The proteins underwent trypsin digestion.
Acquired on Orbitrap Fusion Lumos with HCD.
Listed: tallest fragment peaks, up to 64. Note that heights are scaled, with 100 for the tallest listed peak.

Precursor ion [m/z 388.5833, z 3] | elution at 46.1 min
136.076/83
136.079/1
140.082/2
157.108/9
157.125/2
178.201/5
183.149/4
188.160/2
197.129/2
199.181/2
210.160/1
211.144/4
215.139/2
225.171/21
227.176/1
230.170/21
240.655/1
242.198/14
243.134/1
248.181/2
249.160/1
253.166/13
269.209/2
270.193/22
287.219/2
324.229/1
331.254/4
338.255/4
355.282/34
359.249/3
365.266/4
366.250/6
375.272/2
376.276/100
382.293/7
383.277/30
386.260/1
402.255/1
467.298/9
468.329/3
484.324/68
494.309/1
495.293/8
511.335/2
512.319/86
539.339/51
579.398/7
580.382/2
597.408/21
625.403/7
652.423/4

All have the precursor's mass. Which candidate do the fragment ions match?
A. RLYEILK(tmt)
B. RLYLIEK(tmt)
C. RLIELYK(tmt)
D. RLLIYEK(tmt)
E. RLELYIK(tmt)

Choice C, RLIELYK(tmt). Matching the b and y ions to the spectrum gives 3 for A, 4 for B, 7 for C, 4 for D and 4 for E.

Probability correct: 98%
Peak identities: y1 +K(tmt) 376.276, y2 +Y 539.339, y3 +L 652.423, b2 +RL 270.193, b3 +I 383.277, b4 +E 512.319, b5 +L 625.403, y1-NH3 359.249, b2-NH3 253.166, b3-H2O 365.266, b3-NH3 366.250, b4-H2O 494.309, b4-NH3 495.293, a2 242.198, a3 355.282, a4 484.324, a5 597.408, internal-LI-CO 199.181, internal-IE-CO 215.139, internal-LI 227.176, internal-IE 243.134, imm. Y 136.076, whole tag 230.170